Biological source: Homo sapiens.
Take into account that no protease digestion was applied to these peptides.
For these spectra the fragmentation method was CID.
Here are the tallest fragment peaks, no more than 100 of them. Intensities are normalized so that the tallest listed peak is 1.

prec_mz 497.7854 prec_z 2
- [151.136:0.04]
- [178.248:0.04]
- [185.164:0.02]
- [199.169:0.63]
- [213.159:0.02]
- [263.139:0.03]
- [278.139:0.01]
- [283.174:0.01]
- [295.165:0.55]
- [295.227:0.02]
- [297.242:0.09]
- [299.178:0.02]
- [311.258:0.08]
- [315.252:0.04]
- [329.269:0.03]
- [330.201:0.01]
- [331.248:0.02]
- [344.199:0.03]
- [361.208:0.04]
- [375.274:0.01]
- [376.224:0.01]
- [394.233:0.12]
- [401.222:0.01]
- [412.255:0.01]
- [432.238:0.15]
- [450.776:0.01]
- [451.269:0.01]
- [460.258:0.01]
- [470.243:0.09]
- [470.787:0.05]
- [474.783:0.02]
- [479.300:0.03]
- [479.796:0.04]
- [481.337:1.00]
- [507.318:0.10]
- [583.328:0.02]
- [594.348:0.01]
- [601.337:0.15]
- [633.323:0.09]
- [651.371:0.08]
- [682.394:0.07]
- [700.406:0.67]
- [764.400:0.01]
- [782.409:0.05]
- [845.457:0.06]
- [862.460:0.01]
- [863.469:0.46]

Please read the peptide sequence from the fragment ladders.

The neutral mass calculated from the precursor m/z 497.7854 and charge 2+ is 993.556 Da.

y series from the C-terminal end, starting value H2O + H+ (19.018):
y2 295.165: +276.147 = a gap (could be L/I + Y, in either order)
y3 394.233: +99.068 = V
y4 507.318: +113.085 = L/I
y5 594.348: +87.030 = S
y6 651.371: +57.023 = G
y7 782.409: +131.038 = M
From the final y ion to the whole peptide (MH+): 212.15 = a gap (could be L/I + V, in either order)

Take a proton (1.007) as the start and read the b series from the N-terminus:
b2 213.159: +212.152 = a gap (could be L/I + V, in either order)
b3 344.199: +131.040 = M
b4 401.222: +57.023 = G
b6 601.337: +200.115 = a gap (could be L/I + S, or T + V, in either order)
b7 700.406: +99.069 = V
b8 863.469: +163.063 = Y
Between the last b ion and the whole peptide (MH+ - H2O): 113.08 = L/I

Putting the steps together: <gap 212.152>MGSLVYL. This is not a full sequence. Each L may be isoleucine.

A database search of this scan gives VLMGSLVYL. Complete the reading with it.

212.152 Da is VL, whose residues add up to 212.152.
Calculated mass 993.557 Da; observed 993.556 Da.

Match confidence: 0.99
Explained peaks:
185.164,a2
213.159,b2
263.139,int. VY
295.165,y2
344.199,b3
376.224,y3-H2O
394.233,y3
401.222,b4
470.243,b5-H2O
507.318,y4
583.328,b6-H2O
594.348,y5
601.337,b6
651.371,y6
682.394,b7-H2O
700.406,b7
764.400,y7-H2O
782.409,y7
845.457,b8-H2O
863.469,b8